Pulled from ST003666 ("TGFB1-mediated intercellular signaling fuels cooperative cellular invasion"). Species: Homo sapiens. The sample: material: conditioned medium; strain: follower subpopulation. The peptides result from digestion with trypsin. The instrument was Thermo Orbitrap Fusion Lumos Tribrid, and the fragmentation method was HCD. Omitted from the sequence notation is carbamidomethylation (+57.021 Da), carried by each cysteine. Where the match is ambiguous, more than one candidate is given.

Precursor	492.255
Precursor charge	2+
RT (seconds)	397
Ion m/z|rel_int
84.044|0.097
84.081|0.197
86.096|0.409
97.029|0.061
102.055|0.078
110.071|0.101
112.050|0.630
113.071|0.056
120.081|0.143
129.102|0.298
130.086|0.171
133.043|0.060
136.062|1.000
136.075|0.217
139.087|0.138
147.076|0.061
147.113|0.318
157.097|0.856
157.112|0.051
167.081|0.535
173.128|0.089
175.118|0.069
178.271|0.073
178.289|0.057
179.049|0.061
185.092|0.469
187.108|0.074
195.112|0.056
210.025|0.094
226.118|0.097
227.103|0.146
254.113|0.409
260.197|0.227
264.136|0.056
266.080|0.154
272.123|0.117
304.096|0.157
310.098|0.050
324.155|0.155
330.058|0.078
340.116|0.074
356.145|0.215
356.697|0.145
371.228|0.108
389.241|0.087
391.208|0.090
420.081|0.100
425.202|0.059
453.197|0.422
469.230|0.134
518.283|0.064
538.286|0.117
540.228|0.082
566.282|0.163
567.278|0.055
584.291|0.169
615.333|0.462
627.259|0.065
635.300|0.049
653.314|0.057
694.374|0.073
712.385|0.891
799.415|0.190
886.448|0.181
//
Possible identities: {"PSSPPEELK": "high, 99%"}
PTMs: none; Molecular formula: C43H70N10O16; Monoisotopic mass: 982.4971 Da; Backbone bonds with an ion: 8 of 8; Neutral mass: 982.495 Da
Fragment annotation: imm. E-H2O at 84.044, imm. K-NH3 at 84.081, imm. L/I at 86.096, imm. E at 102.055, y1-H2O at 129.102, y1-NH3 at 130.086, y1 at 147.113, a2 at 157.097, b2-H2O at 167.081, b2 at 185.092, PP internal at 195.112, PE internal at 227.103, b3-H2O at 254.113, y2 at 260.197, b3 at 272.123, PPE internal at 324.155, PEE internal at 356.145, y6++ at 356.697, y3-H2O at 371.228, y3 at 389.241, y7-H2O++ at 391.208, PPEE internal at 453.197, PEEL internal at 469.230, y4 at 518.283, PPEEL internal at 566.282, y5 at 615.333, y6-H2O at 694.374, y6 at 712.385, y7 at 799.415, y8 at 886.448